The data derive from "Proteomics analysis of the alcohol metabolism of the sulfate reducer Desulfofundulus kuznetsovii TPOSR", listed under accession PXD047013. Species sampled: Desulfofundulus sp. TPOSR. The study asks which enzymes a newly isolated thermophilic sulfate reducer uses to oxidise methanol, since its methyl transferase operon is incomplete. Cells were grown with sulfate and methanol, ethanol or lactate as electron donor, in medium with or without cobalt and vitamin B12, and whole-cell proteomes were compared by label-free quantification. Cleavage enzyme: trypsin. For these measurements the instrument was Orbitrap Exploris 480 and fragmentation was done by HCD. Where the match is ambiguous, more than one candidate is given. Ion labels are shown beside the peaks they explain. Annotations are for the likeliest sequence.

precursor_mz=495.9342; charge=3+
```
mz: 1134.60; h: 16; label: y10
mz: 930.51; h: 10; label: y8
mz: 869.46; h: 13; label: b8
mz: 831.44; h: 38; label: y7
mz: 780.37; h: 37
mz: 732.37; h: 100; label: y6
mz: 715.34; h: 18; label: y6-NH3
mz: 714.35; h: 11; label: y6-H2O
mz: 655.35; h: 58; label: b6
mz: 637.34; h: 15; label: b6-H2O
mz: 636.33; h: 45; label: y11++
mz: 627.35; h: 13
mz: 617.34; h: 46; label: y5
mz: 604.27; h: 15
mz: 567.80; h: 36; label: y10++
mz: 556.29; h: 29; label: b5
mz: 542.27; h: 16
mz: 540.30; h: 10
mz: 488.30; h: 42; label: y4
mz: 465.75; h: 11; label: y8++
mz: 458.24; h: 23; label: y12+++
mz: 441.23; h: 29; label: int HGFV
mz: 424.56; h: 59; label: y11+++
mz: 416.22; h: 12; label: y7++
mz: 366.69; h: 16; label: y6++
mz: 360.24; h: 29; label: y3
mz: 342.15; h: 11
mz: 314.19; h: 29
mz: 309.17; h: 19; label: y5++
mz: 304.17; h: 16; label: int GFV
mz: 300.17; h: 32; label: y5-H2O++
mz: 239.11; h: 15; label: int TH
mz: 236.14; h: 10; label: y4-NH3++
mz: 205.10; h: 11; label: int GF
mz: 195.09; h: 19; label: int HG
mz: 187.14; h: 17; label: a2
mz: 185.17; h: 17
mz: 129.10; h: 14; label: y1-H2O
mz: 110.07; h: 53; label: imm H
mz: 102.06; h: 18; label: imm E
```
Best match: LTHGFVVDEQGRK (0.99)
Formula: C65H104N20O20; Cleavage: one end was not made by the enzyme